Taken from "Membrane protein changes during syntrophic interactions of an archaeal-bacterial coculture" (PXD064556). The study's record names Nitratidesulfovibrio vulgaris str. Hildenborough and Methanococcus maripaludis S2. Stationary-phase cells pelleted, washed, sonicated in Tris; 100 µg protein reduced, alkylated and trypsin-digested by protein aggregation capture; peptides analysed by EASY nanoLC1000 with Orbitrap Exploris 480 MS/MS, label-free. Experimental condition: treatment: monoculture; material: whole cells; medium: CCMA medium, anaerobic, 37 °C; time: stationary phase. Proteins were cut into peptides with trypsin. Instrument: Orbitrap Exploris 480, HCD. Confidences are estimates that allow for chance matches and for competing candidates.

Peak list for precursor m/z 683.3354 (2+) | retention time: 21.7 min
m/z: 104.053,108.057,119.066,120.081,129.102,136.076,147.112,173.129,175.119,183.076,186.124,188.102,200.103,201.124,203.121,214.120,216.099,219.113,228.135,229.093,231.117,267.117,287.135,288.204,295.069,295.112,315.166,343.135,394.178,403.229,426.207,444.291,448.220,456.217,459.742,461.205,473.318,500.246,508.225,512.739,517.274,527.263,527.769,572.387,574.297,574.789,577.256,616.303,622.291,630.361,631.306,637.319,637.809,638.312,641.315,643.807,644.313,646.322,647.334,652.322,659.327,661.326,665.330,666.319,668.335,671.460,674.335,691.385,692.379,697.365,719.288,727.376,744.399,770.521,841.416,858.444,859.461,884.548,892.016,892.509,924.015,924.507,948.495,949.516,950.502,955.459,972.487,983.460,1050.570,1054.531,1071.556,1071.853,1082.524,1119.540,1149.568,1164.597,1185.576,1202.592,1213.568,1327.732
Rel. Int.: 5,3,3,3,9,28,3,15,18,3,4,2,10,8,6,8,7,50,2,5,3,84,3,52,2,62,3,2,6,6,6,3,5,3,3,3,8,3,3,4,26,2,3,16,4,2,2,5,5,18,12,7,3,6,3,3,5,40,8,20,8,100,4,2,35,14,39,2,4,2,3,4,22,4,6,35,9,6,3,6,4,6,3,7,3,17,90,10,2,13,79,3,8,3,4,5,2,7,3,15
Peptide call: YMVNNNINDIR
Confidence: very high, 99%
Other candidates: -
Mods: none
Elemental formula: C57H92N18O19S
Calculated mass: 1364.6507 Da
Share of listed intensity explained: 53%
Order not fixed by the main ion series: none
What each peak is: {"972.49": "y8", "267.12": "a2", "1071.56": "y9", "295.11": "b2", "288.20": "y2", "674.34": "precursor-H2O^2", "858.44": "y7", "136.08": "imm Y", "517.27": "y4", "744.40": "y6", "630.36": "y5", "175.12": "y1", "955.46": "y8-NH3", "1054.53": "y9-NH3", "214.12": "internal VN", "1202.59": "y10", "394.18": "b3", "203.12": "internal MV-CO", "841.42": "y7-NH3", "403.23": "y3", "104.05": "imm M", "229.09": "internal NN", "186.12": "internal VN-CO", "727.38": "y6-NH3", "719.29": "b6-NH3", "500.25": "y4-NH3", "231.12": "internal MV", "508.23": "b4", "527.77": "y9-NH3^2", "343.14": "internal NNN", "228.14": "internal NI", "1185.58": "y10-NH3"}
Likely interfering peptide: AQSLNM[+15.9949]KDSGLNVVVGLRK, charge 3, m/z 682.38; its peaks: y1 147.11, b2 200.10, b3 287.14, y4 473.32, y5 572.39, y6 671.46, y7 770.52